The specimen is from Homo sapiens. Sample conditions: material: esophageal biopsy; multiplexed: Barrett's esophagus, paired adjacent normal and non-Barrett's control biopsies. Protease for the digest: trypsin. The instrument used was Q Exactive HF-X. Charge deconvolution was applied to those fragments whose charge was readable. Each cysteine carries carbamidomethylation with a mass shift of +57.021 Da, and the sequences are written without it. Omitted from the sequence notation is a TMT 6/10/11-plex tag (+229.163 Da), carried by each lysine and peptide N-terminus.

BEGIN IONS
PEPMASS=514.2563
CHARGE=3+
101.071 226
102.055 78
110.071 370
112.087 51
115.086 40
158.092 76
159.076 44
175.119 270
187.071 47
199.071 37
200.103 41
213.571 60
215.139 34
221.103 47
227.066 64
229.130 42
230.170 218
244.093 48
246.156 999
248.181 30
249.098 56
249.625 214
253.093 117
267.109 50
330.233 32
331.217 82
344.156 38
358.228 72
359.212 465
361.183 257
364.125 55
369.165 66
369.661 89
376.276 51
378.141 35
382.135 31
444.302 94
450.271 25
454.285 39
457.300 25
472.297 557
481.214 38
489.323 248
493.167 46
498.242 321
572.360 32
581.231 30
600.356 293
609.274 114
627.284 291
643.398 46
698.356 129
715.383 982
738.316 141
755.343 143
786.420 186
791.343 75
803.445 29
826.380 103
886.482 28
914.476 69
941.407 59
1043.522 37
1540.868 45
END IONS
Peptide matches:
#1 ELQDAQEHDAR (0.99)
Modified residues: only the fixed ones
Precursor mass error: -0.6 ppm
Explained intensity: 87%
Cleavages seen: 10 of 10
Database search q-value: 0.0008
From protein: Tyrosine-protein phosphatase non-receptor type 23 (PTPN23, Q9H3S7)
Location: 1197-1207
Neutral mass: 1539.747 Da
Order taken from the database: none
Fragment matches: 101.071 imm Q | 102.055 imm E | 110.071 imm H | 112.087 imm R-NH3 | 158.092 y_1-NH3 | 159.076 int. DA-CO | 175.119 y_1 | 187.071 int. DA | 200.103 int. AQ | 229.130 y_2-NH3 | 230.170 intact tag | 244.093 int. QD | 246.156 y_2 | 249.098 int. EH-H2O | 249.625 y_4^2 | 253.093 int. HD | 267.109 int. EH | 331.217 a_1 | 344.156 y_3-NH3 | 359.212 b_1 | 361.183 y_3 | 364.125 int. EHD-H2O | 369.661 y_6-NH3^2 | 382.135 int. EHD | 444.302 a_2 | 454.285 b_2-H2O | 472.297 b_2 | 481.214 y_4-NH3 | 498.242 y_4 | 572.360 a_3 | 600.356 b_3 | 609.274 y_5-H2O | 627.284 y_5 | 698.356 b_4-NH3 | 715.383 b_4 | 738.316 y_6-NH3 | 755.343 y_6 | 786.420 b_5 | 826.380 y_7 | 886.482 a_6 | 914.476 b_6 | 941.407 y_8 | 1043.522 b_7